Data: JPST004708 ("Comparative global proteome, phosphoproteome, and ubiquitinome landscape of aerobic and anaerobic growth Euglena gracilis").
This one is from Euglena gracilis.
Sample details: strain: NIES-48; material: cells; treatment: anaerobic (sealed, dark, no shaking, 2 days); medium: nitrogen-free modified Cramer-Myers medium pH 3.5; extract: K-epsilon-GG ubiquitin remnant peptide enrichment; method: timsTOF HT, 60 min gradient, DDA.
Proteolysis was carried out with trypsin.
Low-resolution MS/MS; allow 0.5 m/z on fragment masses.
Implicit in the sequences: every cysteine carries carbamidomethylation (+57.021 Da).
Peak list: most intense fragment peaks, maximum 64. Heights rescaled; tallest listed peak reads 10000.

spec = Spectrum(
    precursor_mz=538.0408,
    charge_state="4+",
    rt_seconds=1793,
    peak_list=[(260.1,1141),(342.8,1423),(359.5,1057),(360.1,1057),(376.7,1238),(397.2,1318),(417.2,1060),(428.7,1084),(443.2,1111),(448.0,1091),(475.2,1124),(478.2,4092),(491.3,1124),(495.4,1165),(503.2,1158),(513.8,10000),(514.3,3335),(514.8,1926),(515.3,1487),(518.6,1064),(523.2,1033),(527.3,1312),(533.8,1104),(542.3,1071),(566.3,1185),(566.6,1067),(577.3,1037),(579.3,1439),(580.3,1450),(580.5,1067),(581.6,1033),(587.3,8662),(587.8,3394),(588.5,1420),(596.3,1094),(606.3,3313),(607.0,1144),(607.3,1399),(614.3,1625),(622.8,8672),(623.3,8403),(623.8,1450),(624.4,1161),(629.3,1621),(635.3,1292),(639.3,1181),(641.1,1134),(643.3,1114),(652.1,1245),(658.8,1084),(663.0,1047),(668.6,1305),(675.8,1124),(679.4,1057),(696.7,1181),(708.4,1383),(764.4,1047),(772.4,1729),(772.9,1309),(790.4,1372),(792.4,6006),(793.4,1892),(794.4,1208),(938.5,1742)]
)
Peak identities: 596.3: y5 | 478.2: y8 2+ +ACK | 513.8: y9 2+ +A | 587.3: y10 2+ +F | 622.8: y11 2+ +A | 679.4: y12 2+ +I | 772.4: y13 2+ +W | 606.3: b6 | 792.4: b7 +W | 938.5: y8-NH3 | 475.2: b5-H2O | 533.8: prec-H2O 4+ | 793.4: b7 M+1
Peptide: YSGKGIWIAFAACKPRPAR (firm, 99%)
Modifications: only the fixed ones
Calculated mass: 2148.1415 Da
Error: -3.4 ppm
Matched intensity: 40%
Cleavages seen: 7 of 18
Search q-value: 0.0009
Neutral mass: 2148.134 Da